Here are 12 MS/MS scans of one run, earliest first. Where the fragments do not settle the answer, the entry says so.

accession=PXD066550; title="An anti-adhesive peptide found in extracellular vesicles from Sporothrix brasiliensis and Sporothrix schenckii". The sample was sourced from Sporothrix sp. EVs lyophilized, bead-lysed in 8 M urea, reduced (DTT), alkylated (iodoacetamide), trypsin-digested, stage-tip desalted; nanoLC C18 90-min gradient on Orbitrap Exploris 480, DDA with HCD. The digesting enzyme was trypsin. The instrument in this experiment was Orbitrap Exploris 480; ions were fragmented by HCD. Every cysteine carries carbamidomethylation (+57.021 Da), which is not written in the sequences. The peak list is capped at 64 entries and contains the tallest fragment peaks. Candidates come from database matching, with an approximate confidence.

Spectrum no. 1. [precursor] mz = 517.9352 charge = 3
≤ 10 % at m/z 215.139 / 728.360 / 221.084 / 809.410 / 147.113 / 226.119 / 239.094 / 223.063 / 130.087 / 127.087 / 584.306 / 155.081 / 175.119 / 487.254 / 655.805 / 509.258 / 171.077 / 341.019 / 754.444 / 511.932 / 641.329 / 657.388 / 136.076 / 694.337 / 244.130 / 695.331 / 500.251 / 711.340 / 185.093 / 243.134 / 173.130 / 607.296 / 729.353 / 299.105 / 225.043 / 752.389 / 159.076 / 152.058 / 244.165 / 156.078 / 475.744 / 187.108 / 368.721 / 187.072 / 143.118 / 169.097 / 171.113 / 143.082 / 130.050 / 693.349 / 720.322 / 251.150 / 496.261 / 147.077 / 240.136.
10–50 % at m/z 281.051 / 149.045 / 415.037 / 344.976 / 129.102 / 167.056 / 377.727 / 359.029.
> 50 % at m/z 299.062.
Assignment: QNRPQSISGPPQDK (confidence 0.90)
Elemental formula: C64H106N22O23
Intensity explained: 16%
Order not shown by the fragments: Q1-P4, Q5-I7, P11-D13
Marked peaks:
129.102  y1-H2O
728.360  y7
147.113  y1
130.087  y1-NH3
584.306  y5
487.254  y4
511.932  prec-H2O^3
641.329  y6
694.337  b6-NH3
244.130  y4^2
607.296  b5-NH3
475.744  b9-H2O^2
693.349  b6-H2O
496.261  b4

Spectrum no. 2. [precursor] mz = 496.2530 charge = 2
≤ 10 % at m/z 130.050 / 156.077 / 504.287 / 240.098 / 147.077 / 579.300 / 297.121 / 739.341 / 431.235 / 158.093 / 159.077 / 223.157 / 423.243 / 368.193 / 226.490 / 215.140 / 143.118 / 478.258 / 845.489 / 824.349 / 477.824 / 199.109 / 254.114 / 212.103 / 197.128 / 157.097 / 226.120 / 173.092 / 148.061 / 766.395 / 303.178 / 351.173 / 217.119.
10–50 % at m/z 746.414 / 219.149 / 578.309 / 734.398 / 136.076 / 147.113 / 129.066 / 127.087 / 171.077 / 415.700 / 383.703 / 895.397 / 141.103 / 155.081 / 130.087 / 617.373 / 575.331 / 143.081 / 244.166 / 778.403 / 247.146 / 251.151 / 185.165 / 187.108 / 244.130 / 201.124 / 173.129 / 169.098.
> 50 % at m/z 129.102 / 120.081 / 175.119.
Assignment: EQGVFQQR (confidence 0.98)
Elemental formula: C42H66N14O14
Intensity explained: 22%
Order not shown by the fragments: E1-Q2, G3-V4
Marked peaks:
120.081  F immonium
175.119  y1
578.309  y4
734.398  y6
240.098  b2-H2O
297.121  b3-H2O
431.235  y3
158.093  y1-NH3
303.178  y2

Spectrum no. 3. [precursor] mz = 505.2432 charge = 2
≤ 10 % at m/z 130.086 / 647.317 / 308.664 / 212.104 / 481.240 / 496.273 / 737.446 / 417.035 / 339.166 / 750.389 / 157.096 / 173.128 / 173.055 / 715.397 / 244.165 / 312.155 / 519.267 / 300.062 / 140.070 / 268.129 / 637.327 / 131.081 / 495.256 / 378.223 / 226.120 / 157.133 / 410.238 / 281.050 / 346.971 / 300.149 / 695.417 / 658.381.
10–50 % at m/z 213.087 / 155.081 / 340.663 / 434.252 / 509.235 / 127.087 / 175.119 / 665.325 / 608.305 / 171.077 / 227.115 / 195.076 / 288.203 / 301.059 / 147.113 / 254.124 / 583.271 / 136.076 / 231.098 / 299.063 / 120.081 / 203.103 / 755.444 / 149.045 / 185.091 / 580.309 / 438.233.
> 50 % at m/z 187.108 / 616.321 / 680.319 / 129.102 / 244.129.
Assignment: ETVPNM(+15.99)FR (confidence 0.99)
Elemental formula: C43H68N12O14S
Intensity explained: 29%
Order not shown by the fragments: E1-T2, N5-F7
Marked peaks:
616.321  y5-CH4SO
680.319  y5
213.087  b2-H2O
340.663  y5^2
175.119  y1
583.271  y4
231.098  b2
120.081  F immonium
203.103  a2
308.664  y5-CH4SO^2
312.155  b3-H2O
519.267  y4-CH4SO

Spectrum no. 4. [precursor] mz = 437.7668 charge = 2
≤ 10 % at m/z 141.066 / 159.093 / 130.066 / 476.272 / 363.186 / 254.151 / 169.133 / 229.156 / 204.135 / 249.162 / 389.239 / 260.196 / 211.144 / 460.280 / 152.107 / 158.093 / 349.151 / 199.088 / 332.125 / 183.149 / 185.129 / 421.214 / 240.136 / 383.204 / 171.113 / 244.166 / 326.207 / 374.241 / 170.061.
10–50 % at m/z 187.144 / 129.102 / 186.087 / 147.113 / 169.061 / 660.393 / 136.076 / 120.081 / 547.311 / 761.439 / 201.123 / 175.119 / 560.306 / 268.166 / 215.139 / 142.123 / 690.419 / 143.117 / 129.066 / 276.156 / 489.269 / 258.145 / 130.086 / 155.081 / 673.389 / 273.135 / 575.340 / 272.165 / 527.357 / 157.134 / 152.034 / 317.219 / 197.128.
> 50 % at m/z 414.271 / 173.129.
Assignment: LTISAIEK (confidence 0.99)
Elemental formula: C39H71N9O13
Intensity explained: 27%
Order not shown by the fragments: none
Marked peaks:
187.144  a2
129.102  y1-H2O
147.113  y1
660.393  y6
547.311  y5
761.439  y7
215.139  b2
276.156  y2
258.145  y2-H2O
130.086  y1-NH3
197.128  b2-H2O
389.239  y3
460.280  y4

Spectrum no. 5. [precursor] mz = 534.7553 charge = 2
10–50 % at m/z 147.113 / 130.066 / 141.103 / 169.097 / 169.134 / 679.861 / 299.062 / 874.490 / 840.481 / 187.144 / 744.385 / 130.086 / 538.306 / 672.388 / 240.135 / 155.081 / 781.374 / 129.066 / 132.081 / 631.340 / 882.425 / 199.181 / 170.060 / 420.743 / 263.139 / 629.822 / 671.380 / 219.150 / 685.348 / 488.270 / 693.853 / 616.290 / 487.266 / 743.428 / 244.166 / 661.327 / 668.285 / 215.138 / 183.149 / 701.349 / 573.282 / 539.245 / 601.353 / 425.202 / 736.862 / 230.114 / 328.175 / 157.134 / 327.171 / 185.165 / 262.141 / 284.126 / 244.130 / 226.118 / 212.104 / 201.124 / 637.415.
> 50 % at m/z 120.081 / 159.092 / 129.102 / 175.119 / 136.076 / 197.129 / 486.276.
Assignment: WTIENYDK (confidence 0.99)
Elemental formula: C49H69N11O16
Intensity explained: 24%
Order not shown by the fragments: none
Marked peaks:
159.092  W immonium
129.102  y1-H2O
136.076  Y immonium
147.113  y1
130.086  y1-NH3
781.374  y6
882.425  y7
668.285  y5
539.245  y4
425.202  y3
262.141  y2
244.130  y2-H2O

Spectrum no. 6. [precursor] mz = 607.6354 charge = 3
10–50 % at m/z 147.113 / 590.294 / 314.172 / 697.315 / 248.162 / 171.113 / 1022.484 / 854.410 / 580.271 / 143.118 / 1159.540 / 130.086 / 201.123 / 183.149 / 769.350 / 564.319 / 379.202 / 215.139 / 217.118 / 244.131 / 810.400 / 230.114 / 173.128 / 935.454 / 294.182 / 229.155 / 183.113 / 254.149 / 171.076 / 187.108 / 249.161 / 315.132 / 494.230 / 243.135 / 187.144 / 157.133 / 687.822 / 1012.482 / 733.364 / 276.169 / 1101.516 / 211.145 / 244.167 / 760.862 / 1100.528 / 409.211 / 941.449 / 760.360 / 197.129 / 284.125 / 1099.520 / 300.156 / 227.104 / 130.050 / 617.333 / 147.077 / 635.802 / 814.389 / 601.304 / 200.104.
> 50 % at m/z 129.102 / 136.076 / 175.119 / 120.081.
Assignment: LGLYSQHSAEQLDMTK (confidence 0.99)
Elemental formula: C78H125N21O27S
Intensity explained: 42%
Order not shown by the fragments: S5-Q6, A9-L12
Marked peaks:
129.102  y1-H2O
136.076  Y immonium
147.113  y1
590.294  y5-NH3
248.162  y2
171.113  b2
1022.484  y9
854.410  y15^2
580.271  y10^2
143.118  a2
1159.540  y10
130.086  y1-NH3
769.350  y13^2
379.202  y3
935.454  y8
494.230  y4
687.822  y12^2

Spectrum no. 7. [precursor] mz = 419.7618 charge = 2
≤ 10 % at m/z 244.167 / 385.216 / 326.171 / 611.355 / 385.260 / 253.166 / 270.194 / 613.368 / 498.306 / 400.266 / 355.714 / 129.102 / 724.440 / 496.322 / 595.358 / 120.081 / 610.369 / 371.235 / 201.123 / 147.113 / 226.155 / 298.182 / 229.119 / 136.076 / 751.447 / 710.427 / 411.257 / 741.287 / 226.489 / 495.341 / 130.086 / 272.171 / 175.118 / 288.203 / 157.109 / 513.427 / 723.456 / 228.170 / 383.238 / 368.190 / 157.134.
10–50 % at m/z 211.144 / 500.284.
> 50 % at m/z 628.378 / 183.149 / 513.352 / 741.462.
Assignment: VEPLKPR (confidence 0.60); or PLLSGPVR (confidence 0.15)
More than one sequence is compatible with the scan.
Marked peaks under the best match:
513.352  y4
326.171  b3
400.266  y3
496.322  y4-NH3
201.123  a2
229.119  b2
495.341  y4-H2O
272.171  y2
175.118  y1
157.109  y1-H2O
383.238  y3-NH3

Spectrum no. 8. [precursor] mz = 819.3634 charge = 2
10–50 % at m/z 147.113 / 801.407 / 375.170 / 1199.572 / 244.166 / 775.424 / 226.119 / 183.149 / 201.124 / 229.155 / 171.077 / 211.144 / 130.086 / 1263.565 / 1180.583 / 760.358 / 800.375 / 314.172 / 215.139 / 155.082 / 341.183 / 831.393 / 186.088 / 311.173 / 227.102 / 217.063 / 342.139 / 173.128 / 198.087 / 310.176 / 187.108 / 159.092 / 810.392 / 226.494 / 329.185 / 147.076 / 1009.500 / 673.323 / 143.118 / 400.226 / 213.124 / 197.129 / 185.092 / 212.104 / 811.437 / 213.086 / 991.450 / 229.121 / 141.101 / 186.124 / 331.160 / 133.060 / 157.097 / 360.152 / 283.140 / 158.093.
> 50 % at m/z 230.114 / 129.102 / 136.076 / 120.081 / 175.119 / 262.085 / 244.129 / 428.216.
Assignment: M(+15.99)NIAM(+15.99)DVASSEFYK (confidence 0.99)
Elemental formula: C70H108N16O25S2
Intensity explained: 31%
Order not shown by the fragments: M1-N2, A4-V7, S10-F12
Marked peaks:
129.102  y1-H2O
136.076  Y immonium
120.081  F immonium
262.085  b2
147.113  y1
375.170  b3
130.086  y1-NH3
1263.565  y11
760.358  y6
831.393  y7
311.173  b3-CH4SO
198.087  b2-CH4SO
310.176  y2
673.323  y5

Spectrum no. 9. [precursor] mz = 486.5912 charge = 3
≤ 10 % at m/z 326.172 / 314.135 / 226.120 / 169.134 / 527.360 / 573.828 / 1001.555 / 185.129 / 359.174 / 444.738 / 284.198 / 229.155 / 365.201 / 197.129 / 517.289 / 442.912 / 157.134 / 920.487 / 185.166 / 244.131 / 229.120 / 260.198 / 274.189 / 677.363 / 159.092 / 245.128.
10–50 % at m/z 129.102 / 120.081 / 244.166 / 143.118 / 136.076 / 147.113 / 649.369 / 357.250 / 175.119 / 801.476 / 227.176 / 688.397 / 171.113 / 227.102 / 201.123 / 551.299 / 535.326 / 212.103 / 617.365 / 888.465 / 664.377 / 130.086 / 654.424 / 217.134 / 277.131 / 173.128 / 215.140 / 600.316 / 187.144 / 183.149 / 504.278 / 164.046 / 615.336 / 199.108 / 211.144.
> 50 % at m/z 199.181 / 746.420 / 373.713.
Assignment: MPEVISHIQTFR (confidence 0.90)
Elemental formula: C65H104N18O18S
Intensity explained: 13%
Order not shown by the fragments: E3-V4, S6-H7, Q9-F11
Marked peaks:
120.081  F immonium
175.119  y1
551.299  y4
888.465  y7
664.377  y5
615.336  y10^2
1001.555  y8
444.738  y7^2
442.912  y11^3

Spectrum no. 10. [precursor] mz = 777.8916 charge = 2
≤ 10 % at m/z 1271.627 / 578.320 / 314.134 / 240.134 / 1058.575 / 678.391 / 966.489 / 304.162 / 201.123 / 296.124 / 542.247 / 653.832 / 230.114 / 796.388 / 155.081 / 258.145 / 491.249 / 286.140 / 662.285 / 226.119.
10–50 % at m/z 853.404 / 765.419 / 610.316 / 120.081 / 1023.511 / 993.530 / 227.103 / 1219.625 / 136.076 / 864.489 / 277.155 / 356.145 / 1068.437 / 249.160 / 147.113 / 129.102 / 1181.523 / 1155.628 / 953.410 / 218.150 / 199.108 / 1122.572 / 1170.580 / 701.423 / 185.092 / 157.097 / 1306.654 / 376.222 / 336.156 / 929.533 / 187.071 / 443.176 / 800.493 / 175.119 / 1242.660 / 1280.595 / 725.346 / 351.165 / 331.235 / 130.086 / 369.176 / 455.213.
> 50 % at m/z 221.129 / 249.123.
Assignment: TFSPEEVSSM(+15.99)ILAK (confidence 0.99)
Elemental formula: C68H111N15O24S
Intensity explained: 65%
Order not shown by the fragments: T1-F2, S9-I11
Marked peaks:
221.129  a2
249.123  b2
765.419  y7
610.316  y11^2
120.081  F immonium
993.530  y9
227.103  internal-PE
1219.625  y11
864.489  y8
356.145  internal-PEE
147.113  y1
129.102  y1-H2O
1155.628  y11-CH4SO
218.150  y2
199.108  internal-PE-CO
1122.572  y10
701.423  y7-CH4SO
185.092  internal-SP
157.097  internal-SP-CO
1306.654  y12
336.156  b3
929.533  y9-CH4SO
443.176  internal-SPEE
800.493  y8-CH4SO
1242.660  y12-CH4SO
331.235  y3
130.086  y1-NH3
455.213  internal-PEEV
578.320  y11-CH4SO^2
314.134  internal-SPE
1058.575  y10-CH4SO
678.391  y6
201.123  y2-NH3
296.124  internal-SPE-H2O
542.247  internal-PEEVS
653.832  y12^2
Another precursor seems to contribute: EGVTFGIGASFDTQK, charge 2, m/z 778.88; its peaks: b2 187.071, b3 286.140, y3 376.222, y4 491.249, y6 725.346, y7 796.388, y8 853.404, y9 966.489, y10 1023.511, y11 1170.580, y12 1271.627

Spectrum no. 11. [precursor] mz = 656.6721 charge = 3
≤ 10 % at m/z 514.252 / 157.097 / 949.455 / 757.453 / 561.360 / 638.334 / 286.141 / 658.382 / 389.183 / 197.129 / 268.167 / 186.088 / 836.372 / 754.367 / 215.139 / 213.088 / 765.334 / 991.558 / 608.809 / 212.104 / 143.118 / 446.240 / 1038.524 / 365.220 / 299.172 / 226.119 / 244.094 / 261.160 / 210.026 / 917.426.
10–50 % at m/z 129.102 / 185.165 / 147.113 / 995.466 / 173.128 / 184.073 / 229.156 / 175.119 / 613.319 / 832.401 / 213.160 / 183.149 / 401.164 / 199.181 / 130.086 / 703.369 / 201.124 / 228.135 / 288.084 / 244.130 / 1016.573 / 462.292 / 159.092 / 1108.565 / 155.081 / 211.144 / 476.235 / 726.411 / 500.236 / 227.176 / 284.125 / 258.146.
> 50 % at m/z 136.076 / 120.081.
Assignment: ANETALFLLYENLEAEK (confidence 0.90)
Elemental formula: C89H138N20O30
Intensity explained: 37%
Order not shown by the fragments: A1-N2, E3-L8, N12-L13, E14-E16
Marked peaks:
136.076  Y immonium
120.081  F immonium
129.102  y1-H2O
147.113  y1
995.466  y8
832.401  y7
130.086  y1-NH3
703.369  y6
1108.565  y9
476.235  y4
258.146  y2-H2O
186.088  b2

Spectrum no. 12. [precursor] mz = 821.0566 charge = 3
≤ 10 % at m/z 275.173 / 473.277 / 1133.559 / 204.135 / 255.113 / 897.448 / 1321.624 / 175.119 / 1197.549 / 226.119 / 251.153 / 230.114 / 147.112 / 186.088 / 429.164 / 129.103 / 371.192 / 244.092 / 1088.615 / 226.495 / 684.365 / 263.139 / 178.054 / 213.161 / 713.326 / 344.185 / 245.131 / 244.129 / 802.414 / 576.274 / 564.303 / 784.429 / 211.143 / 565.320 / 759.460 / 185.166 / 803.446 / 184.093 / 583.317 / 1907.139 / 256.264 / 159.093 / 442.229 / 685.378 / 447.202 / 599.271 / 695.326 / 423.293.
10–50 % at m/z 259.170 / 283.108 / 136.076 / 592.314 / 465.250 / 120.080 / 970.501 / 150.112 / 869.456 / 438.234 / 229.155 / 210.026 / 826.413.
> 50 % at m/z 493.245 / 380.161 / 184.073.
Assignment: LHTETMIANEGMYTGQFVYAGK (confidence 0.99)
Elemental formula: C109H165N27O34S2
Intensity explained: 23%
Order not shown by the fragments: L1-H2, T3-M6, N9-E10, G15-Q16, F17-V18
Marked peaks:
136.076  Y immonium
120.080  F immonium
970.501  y9
869.456  y8
438.234  y4
826.413  b7
275.173  y3
1133.559  y10
204.135  y2
897.448  b8
1321.624  y12
1197.549  b11
251.153  b2
147.112  y1
129.103  y1-H2O
684.365  y6
713.326  b6
599.271  b11^2
695.326  b6-H2O